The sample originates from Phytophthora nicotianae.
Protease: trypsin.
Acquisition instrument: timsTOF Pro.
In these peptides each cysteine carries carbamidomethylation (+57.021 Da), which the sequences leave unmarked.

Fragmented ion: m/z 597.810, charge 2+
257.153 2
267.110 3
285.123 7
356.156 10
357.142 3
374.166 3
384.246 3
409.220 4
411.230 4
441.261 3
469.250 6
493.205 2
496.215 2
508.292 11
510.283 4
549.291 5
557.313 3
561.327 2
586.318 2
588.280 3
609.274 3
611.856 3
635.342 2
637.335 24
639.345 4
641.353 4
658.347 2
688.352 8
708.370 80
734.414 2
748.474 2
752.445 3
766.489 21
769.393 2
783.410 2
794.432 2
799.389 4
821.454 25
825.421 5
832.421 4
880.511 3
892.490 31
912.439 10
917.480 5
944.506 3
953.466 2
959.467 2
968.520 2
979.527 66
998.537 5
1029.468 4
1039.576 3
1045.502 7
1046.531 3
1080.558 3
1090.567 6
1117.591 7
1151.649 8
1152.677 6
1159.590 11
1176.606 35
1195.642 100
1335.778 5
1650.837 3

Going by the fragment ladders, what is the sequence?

The precursor at m/z 597.810, charge 2+, has a neutral mass of 1193.605 Da.

y-ion ladder, read starting at the C-terminus, from H2O plus a proton (19.018):
y? 409.220: +390.202 = a gap of unknown composition
y? 508.292: +99.072 = V
y? 637.335: +129.043 = E
y? 708.370: +71.035 = A
y? 821.454: +113.084 = L/I
y? 892.490: +71.036 = A
y? 979.527: +87.037 = S
y? 1080.558: +101.031 = T
From the final y ion to the full peptide (MH+): 114.05 = N

So far the sequence reads NTSALAEV[390.202 Da], with masses in place of the unread parts. Any L could be I.

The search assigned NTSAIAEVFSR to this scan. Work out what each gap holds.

The gap of 390.202 is FSR, calculated 390.202.
Whole peptide: calculated 1193.604 Da, measured 1193.605.

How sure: 99%
Peak labels:
409.220: y3+
508.292: y4+
637.335: y5+
708.370: y6+
821.454: y7+
411.230: y7++
892.490: y8+
979.527: y9+
1080.558: y10+
374.166: b4+
285.123: b3-H2O+
356.156: b4-H2O+
357.142: b4-NH3+